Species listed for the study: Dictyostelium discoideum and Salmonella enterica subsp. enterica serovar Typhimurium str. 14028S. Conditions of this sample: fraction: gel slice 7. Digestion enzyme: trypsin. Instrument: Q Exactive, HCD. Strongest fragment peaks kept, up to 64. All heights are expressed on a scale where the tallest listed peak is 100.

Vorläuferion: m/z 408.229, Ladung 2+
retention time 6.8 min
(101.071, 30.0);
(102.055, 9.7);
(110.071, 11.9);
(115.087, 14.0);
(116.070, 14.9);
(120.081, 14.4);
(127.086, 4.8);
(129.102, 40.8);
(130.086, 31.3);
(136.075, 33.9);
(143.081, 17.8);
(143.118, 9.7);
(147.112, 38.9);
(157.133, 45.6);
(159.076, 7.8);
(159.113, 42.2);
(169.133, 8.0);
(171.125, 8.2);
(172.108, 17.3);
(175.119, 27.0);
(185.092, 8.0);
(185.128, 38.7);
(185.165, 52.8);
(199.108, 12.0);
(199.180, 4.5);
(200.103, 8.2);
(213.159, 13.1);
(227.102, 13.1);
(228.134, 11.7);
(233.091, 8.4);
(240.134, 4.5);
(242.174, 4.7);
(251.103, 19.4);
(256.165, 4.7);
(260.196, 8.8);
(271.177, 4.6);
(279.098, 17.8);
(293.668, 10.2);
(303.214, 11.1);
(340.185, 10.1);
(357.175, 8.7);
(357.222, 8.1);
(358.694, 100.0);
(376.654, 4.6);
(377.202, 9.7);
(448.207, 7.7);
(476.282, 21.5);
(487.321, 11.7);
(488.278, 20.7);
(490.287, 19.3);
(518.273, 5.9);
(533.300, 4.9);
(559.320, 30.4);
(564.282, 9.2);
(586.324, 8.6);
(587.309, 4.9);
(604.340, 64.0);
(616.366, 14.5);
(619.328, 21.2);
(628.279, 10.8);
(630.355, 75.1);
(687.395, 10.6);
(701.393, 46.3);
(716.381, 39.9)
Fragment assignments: y1 at 147.11, y3 at 377.20, y4 at 490.29, y5 at 619.33, y6 at 716.38, y6^2 at 358.69, y1-18 at 129.10, y1-17 at 130.09, a2 at 169.13, PEL internal at 340.19, immonium E at 102.06
Top candidate: VPELTEK
P(correct): 0.95
Intensity explained: 26% | Protein match: TLDc domain-containing protein (DDB_G0290391, Q54G56) | Protein positions: 46-52 | Organism: Dictyostelium discoideum | Precursor neutral mass: 814.443 Da | Residues whose order the peaks leave open: T5-E6